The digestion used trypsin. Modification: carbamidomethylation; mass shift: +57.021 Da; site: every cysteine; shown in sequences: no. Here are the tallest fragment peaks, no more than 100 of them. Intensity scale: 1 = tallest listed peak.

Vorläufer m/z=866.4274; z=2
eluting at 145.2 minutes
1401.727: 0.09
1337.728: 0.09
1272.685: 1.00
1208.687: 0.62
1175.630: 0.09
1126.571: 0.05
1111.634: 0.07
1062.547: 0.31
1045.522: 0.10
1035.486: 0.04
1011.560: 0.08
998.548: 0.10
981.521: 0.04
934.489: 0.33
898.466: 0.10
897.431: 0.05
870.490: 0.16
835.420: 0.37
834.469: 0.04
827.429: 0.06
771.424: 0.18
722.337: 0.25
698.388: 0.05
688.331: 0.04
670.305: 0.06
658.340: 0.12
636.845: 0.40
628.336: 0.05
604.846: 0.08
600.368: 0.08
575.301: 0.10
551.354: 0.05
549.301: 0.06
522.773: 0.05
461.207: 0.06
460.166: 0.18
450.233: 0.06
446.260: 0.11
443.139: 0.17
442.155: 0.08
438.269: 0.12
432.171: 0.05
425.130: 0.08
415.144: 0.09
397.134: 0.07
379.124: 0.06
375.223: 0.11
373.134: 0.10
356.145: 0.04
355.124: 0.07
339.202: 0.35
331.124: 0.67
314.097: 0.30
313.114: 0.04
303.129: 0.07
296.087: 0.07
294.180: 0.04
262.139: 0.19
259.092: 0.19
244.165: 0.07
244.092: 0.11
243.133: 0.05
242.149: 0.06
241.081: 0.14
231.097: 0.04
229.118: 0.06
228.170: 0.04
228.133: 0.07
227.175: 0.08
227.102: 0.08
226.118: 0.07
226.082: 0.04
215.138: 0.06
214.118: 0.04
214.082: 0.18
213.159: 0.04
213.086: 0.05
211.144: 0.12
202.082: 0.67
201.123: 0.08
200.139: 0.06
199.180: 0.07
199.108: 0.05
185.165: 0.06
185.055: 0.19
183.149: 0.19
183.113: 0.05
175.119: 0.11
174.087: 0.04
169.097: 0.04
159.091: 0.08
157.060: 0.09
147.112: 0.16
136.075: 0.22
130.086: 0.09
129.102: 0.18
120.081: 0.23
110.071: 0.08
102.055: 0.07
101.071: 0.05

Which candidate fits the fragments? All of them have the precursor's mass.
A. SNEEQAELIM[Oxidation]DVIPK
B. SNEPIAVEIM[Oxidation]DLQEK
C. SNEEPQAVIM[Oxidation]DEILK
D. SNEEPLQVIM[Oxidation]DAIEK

Candidate D: SNEEPLQVIM[Oxidation]DAIEK.

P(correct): 0.99
Fragment assignments: imm Q 101.07, imm E 102.06, y1-H2O 129.10, y1-NH3 130.09, y1 147.11, a2 174.09, int. PL-CO 183.15, b2-NH3 185.06, int. VI-CO 185.17, int. EP-CO 199.11, int. QV-CO 200.14, b2 202.08, int. PL 211.14, int. VI 213.16, int. IE-CO 215.14, int. NE-H2O 226.08, int. EP 227.10, int. QV 228.13, int. EE-CO 231.10, int. EE-H2O 241.08, int. LQ 242.15, int. IE 243.13, int. NE 244.09, int. EE 259.09, a3 303.13, b3-H2O 313.11, b3-NH3 314.10, b3 331.12, int. PLQ 339.20, int. NEE-H2O 355.12, int. EEP 356.15, int. NEE 373.13, a4 432.17, int. PLQV 438.27, b4-H2O 442.16, b4-NH3 443.14, b4 460.17, y9-H2O^2 522.77, int. PLQVI 551.35, y5 575.30, y11-CH4SO^2 604.85, y11-NH3^2 628.34, y11^2 636.85, y6-CH4SO 658.34, b6 670.31, int. PLQVIM[Oxidation] 698.39, y6 722.34, y7-CH4SO 771.42, y7 835.42, y8-CH4SO 870.49, b8 897.43, y8 934.49, y9-CH4SO 998.55, y9-NH3 1045.52, y9 1062.55, y10-CH4SO 1111.63, y10 1175.63, y11-CH4SO 1208.69, y11 1272.69, y12-CH4SO 1337.73, y12 1401.73